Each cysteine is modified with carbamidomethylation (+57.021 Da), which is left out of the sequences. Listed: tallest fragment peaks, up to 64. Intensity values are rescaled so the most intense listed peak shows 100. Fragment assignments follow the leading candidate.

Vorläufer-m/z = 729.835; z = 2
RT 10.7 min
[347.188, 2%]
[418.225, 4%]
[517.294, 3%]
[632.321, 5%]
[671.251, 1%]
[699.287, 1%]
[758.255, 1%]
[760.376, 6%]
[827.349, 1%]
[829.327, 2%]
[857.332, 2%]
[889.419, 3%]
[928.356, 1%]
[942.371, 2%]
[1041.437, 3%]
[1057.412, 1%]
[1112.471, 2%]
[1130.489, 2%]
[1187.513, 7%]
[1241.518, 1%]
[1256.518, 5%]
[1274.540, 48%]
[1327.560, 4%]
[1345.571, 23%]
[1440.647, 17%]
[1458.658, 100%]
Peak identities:
ion	m/z
y3 +EAK	347.188
y4 +A	418.225
y5 +V	517.294
y6 +D	632.321
y7 +Q	760.376
y8 +E	889.419
y11 +N(-nh3)GS	1130.489
y12 +G	1187.513
y13 +S	1274.540
y14 +A	1345.571
b8	699.287
b9 +Q	827.349
b10 +D	942.371
b11 +V	1041.437
b12 +A	1112.471
b13 +E	1241.518
y13-H2O	1256.518
y14-H2O	1327.560
p	1458.658
Peptide call: IASGN(-nh3)GSEQDVAEAK (prob. 0.70) / another sequence or form (prob. 0.30)

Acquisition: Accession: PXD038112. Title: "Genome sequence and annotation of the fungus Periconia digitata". Derived from Periconia digitata. Experimental condition: strain: Y3 (CNCM I-4278); material: mycelium. For digestion, trypsin was used. Instrument for these spectra: timsTOF Pro.